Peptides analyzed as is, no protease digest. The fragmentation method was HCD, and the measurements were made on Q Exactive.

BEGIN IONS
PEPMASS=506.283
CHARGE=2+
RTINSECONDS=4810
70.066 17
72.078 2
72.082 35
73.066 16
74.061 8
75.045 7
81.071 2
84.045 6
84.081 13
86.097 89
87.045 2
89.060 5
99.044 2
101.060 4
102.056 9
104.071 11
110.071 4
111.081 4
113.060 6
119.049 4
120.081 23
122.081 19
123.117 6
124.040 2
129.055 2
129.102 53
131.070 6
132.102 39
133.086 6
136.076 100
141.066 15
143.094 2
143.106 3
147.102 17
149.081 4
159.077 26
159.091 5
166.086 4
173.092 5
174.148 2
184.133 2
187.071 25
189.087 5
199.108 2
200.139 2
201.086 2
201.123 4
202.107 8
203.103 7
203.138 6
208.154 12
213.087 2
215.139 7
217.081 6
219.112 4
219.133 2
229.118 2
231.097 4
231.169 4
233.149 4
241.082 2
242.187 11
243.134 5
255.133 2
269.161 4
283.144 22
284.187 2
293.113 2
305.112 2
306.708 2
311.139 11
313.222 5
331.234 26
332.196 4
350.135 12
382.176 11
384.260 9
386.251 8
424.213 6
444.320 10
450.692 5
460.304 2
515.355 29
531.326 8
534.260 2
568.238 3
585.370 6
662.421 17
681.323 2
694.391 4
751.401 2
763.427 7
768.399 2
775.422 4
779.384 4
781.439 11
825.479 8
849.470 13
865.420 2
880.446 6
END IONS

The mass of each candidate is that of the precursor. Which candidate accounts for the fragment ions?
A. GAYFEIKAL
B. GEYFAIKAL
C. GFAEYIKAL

Candidate B. b and y ions matched in the spectrum: 7 for A, 12 for B and 7 for C.

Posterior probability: 90%
Peak labels: 84.05 = immonium E-H2O, 84.08 = immonium K-NH3, 86.10 = immonium L/I, 102.06 = immonium E, 120.08 = immonium F, 132.10 = y(1), 136.08 = immonium Y, 159.08 = a(2), 187.07 = b(2), 200.14 = KA internal, 203.14 = y(2), 219.11 = FA internal, 242.19 = IK internal, 283.14 = YF-CO internal, 293.11 = EY internal, 311.14 = YF internal, 313.22 = y(3)-H2O, 331.23 = y(3), 332.20 = FAI internal, 350.14 = b(3), 382.18 = YFA internal, 384.26 = AIKA internal, 444.32 = y(4), 515.36 = y(5), 568.24 = b(5), 662.42 = y(6), 681.32 = b(6), 825.48 = y(7), 880.45 = b(8)